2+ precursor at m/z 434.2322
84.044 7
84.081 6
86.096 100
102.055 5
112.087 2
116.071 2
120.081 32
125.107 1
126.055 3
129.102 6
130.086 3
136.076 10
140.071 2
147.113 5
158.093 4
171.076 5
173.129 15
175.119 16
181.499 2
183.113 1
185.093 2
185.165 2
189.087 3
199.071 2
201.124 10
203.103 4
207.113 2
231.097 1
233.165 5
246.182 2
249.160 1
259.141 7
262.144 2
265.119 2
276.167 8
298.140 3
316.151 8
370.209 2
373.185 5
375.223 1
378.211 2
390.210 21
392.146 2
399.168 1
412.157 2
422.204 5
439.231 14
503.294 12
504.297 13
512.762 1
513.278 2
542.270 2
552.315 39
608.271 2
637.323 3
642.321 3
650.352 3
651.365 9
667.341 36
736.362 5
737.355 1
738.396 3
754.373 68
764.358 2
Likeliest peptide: ISDLYTR
Chance of being right: 99%
Alternatives: none
Modified residues: none | Elemental formula: C38H62N10O13 | Intensity explained: 64% | Bonds covered: 6 of 6
Assignments:
84.044 7 unknown
84.081 6 unknown
86.096 100 imm. L/I
102.055 5 unknown
112.087 2 imm. R-17
116.071 2 unknown
120.081 32 unknown
125.107 1 unknown
126.055 3 unknown
129.102 6 unknown
130.086 3 unknown
136.076 10 imm. Y
140.071 2 unknown
147.113 5 unknown
158.093 4 y1-17
171.076 5 unknown
173.129 15 a2
175.119 16 y1
181.499 2 unknown
183.113 1 b2-18
185.093 2 unknown
185.165 2 unknown
189.087 3 unknown
199.071 2 unknown
201.124 10 b2
203.103 4 unknown
207.113 2 unknown
231.097 1 unknown
233.165 5 unknown
246.182 2 unknown
249.160 1 unknown
259.141 7 y2-17
262.144 2 unknown
265.119 2 internal YT
276.167 8 y2
298.140 3 b3-18
316.151 8 b3
370.209 2 unknown
373.185 5 unknown
375.223 1 unknown
378.211 2 unknown
390.210 21 unknown
392.146 2 unknown
399.168 1 unknown
412.157 2 unknown
422.204 5 y3-17
439.231 14 y3
503.294 12 unknown
504.297 13 unknown
512.762 1 unknown
513.278 2 unknown
542.270 2 unknown
552.315 39 y4
608.271 2 unknown
637.323 3 unknown
642.321 3 unknown
650.352 3 unknown
651.365 9 unknown
667.341 36 y5
736.362 5 y6-18
737.355 1 unknown
738.396 3 unknown
754.373 68 y6
764.358 2 unknown

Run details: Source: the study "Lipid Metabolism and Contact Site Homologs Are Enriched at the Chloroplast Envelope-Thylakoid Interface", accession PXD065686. The sample originates from Lathyrus oleraceus. Recorded for this sample: material: chloroplast membrane fraction; extract: sucrose gradient membrane fraction, in-gel tryptic digest. The sample was digested using trypsin. For these measurements the instrument was Orbitrap Eclipse.